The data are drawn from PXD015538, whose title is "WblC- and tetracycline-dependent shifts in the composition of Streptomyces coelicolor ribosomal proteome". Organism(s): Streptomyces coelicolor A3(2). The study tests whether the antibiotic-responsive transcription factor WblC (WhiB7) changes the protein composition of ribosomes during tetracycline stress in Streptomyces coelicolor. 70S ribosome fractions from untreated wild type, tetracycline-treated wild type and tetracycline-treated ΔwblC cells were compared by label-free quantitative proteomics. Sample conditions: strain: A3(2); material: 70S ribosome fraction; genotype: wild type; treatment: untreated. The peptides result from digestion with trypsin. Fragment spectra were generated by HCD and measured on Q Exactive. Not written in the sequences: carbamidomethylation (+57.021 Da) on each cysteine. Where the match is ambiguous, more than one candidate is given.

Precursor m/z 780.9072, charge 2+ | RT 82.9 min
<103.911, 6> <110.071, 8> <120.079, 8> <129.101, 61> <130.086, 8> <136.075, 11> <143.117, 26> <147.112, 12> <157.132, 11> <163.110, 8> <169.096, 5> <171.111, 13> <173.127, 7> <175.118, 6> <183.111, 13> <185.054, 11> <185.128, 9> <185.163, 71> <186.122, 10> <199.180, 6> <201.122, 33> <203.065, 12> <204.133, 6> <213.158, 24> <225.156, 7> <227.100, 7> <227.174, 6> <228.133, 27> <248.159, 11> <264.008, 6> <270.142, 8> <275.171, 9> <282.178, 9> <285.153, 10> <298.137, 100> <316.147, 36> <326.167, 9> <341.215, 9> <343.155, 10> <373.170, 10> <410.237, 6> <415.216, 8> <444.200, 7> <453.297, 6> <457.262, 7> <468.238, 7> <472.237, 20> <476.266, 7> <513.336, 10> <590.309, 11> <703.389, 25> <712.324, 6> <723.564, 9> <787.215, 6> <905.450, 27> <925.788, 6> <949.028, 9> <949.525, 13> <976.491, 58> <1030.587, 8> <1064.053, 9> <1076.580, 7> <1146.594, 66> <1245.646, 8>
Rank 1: DSLVGIASDLNDLTK
Probability: 99%
Elemental formula: C66H113N17O26
Explained intensity: 72%
From protein: histidine kinase (cvnA1, O86525)
Species: Streptomyces coelicolor
Residues the ladder does not order: D1-S2, S8-D9, D12-L13
Explained peaks: y1 (147.112), y2 (248.159), y4 (476.266), y5 (590.309), y6 (703.389), y8 (905.450), y9 (976.491), y11 (1146.594), y12 (1245.646), b2 (203.065), b3 (316.147), b4 (415.216), b5 (472.237), y1-H2O (129.101), y1-NH3 (130.086), b2-H2O (185.054), b3-H2O (298.137), internal GI-CO (143.117), internal IA-CO (157.132), internal GI (171.111), internal SL-CO (173.127), internal SL-H2O (183.111), internal IA (185.128), internal LV-CO (185.163), internal SL (201.122), internal LV (213.158), internal LN (228.133), internal VGIA (341.215)